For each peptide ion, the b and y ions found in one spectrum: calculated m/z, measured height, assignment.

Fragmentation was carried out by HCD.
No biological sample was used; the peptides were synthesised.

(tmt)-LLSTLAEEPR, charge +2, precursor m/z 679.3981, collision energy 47
175.119	480	y1
272.172	999	y2
343.254	390	b1
401.214	60	y3
456.338	150	b2
530.257	10	y4
543.370	110	b3
601.294	20	y5
644.418	150	b4
714.378	10	y6
757.502	80	b5
828.539	50	b6
902.458	20	y8
957.582	20	b7
1015.542	20	y9

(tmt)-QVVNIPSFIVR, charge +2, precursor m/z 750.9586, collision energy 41
175.119	599	y1
274.187	90	y2
358.229	949	b1
387.271	50	y3
457.297	509	b2
534.340	60	y4
556.366	340	b3
621.372	30	y5
670.409	999	b4
718.425	400	y6
783.493	549	b5
831.509	110	y7
945.552	200	y8
967.577	90	b7
1044.620	260	y9
1114.646	50	b8
1143.688	270	y10
1227.730	10	b9

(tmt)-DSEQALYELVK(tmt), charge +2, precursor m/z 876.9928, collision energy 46
345.197	549	b1
376.276	400	y1
432.229	300	b2
475.344	170	y2
561.272	669	b3
588.428	90	y3
689.330	999	b4
717.471	50	y4
760.367	769	b5
873.452	320	b6
880.534	40	y5
1036.515	90	b7
1165.557	60	b8

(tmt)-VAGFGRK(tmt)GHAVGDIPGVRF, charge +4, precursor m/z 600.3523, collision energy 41
166.086	100	y1
288.169	70	y5²⁺
322.187	50	y2
329.239	160	b1
400.276	80	b2
409.248	30	b6²⁺
421.256	20	y3
456.947	90	b9³⁺
457.297	160	b3
478.277	110	y4
480.626	70	b10³⁺
513.649	30	b11³⁺
532.656	20	b12³⁺
570.998	999	b13³⁺
575.330	390	y5
604.366	50	b4
608.693	80	b14³⁺
641.044	30	b15³⁺
660.051	80	b16³⁺
661.387	30	b5
684.917	20	b9²⁺
688.414	480	y6
690.723	20	y18³⁺
693.074	30	b17³⁺
720.435	40	b10²⁺
803.441	30	y7
855.994	120	b13²⁺
860.462	120	y8
912.536	20	b14²⁺
959.531	60	y9
971.552	20	y16²⁺
1030.568	40	y10
1035.582	20	y18²⁺

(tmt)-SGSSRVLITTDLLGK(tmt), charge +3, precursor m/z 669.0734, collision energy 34
352.698	50	b5²⁺
376.276	160	y1
402.232	20	b6²⁺
433.297	380	y2
458.774	50	b7²⁺
515.316	80	b8²⁺
546.381	210	y3
565.840	50	b9²⁺
616.364	60	b10²⁺
659.465	360	y4
673.878	999	b11²⁺
730.420	200	b12²⁺
774.492	70	y5
786.962	130	b13²⁺
815.472	30	b14²⁺
816.498	30	y13²⁺
845.009	50	y14²⁺
875.540	70	y6
916.541	60	b7
976.588	60	y7

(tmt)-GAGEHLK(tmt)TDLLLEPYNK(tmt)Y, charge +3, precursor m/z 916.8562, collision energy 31
287.192	30	b1
358.229	40	b2
415.250	20	b3
457.253	50	y5²⁺
539.339	70	y2
544.293	90	b4
576.351	160	b7²⁺
626.874	50	b8²⁺
653.382	110	y3
681.352	80	b5
684.388	999	b9²⁺
740.930	330	b10²⁺
794.436	60	b6
797.472	470	b11²⁺
816.445	30	y4
854.014	280	b12²⁺
913.498	629	y5
918.535	539	b13²⁺
978.066	40	y12²⁺
1034.608	30	y13²⁺
1042.541	140	y6
1103.138	30	y14²⁺
1105.615	20	b16²⁺
1155.625	90	y7
1268.709	30	y8
1381.793	60	y9

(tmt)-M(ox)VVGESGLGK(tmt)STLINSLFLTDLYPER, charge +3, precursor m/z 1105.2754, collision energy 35
175.119	315	y1
377.206	184	b1
401.214	315	y3
476.274	105	b2
564.278	131	y4
575.342	105	b3
677.362	999	y5
716.915	79	b10²⁺
760.431	79	b11²⁺
761.406	53	b5
792.389	131	y6
810.955	131	b12²⁺
848.439	26	b6
867.497	184	b13²⁺
893.436	158	y7
905.460	26	b7
924.039	131	b14²⁺
981.061	79	b15²⁺
1006.520	158	y8
1018.544	53	b8
1024.577	105	b16²⁺
1081.119	79	b17²⁺
1120.130	26	y17²⁺
1148.641	210	y18²⁺
1153.589	289	y9
1205.183	53	y19²⁺
1211.195	26	b19²⁺
1233.694	131	y20²⁺
1261.719	53	b20²⁺
1266.673	158	y10
1277.210	210	y21²⁺
1319.232	131	b21²⁺
1341.731	79	y22²⁺
1353.705	184	y11
1370.242	237	y23²⁺
1419.776	131	y24²⁺
1467.748	342	y12
1469.310	131	y25²⁺
1570.354	26	b25²⁺
1580.832	184	y13
1693.916	79	y14
1794.964	53	y15
1881.996	79	y16

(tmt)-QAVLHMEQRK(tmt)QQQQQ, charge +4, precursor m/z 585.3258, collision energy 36
147.076	529	y1
275.135	60	y2
358.229	170	b1
389.742	290	b5²⁺
429.266	689	b2
455.263	60	b6²⁺
519.784	70	b7²⁺
528.334	999	b3
566.628	200	y11³⁺
603.350	90	b11³⁺
641.418	979	b4
646.037	170	b12³⁺
650.868	230	y8²⁺
688.723	300	b13³⁺
715.389	500	y9²⁺
731.409	230	b14³⁺
780.909	939	y10²⁺
849.439	509	y11²⁺
905.981	80	y12²⁺

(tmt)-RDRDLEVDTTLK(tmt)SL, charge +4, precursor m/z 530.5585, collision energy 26
132.102	50	y1
219.134	240	y2
386.717	10	b4²⁺
395.765	10	y5²⁺
410.221	80	b8³⁺
443.904	70	b9³⁺
477.586	130	b10³⁺
515.281	50	b11³⁺
576.392	300	y3
614.828	60	b8²⁺
634.367	999	b12³⁺
663.377	190	b13³⁺
665.352	70	b9²⁺
689.476	80	y4
715.875	180	b10²⁺
772.426	20	b4
790.524	10	y5